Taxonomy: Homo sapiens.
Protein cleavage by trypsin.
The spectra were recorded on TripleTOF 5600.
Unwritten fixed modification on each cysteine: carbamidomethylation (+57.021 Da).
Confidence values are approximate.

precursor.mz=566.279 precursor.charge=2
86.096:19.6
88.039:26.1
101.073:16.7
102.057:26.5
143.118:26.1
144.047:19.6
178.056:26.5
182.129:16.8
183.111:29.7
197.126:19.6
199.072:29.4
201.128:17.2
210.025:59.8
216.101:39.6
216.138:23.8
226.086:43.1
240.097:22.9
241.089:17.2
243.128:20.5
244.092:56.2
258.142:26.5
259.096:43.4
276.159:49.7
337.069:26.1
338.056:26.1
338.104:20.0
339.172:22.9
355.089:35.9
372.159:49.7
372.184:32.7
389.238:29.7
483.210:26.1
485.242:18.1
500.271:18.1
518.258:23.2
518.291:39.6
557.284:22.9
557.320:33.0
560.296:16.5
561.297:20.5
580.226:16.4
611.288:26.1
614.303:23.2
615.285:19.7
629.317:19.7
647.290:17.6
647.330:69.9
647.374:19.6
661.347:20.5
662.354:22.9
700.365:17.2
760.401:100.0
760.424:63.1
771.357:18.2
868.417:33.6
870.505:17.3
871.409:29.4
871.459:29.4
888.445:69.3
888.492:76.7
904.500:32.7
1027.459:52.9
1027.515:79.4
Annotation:
mz,ion
86.096,immonium L/I
101.073,immonium Q
102.057,immonium E
216.101,a2
226.086,b2-H2O
244.092,b2
258.142,y2-H2O
276.159,y2
372.159,b3
389.238,y3
485.242,b4
500.271,y4-H2O
518.291,y4
557.284,prec-H2O^2
629.317,y5-H2O
647.330,y5
760.401,y6
871.459,y7-NH3
888.492,y7
First choice: NEQLEEIEK (confidence 0.99)
Modifications: none
Molecular formula: C47H78N12O20
Bonds covered: 6 of 8
Order not fixed by the main ion series: N1-E2, E8-K9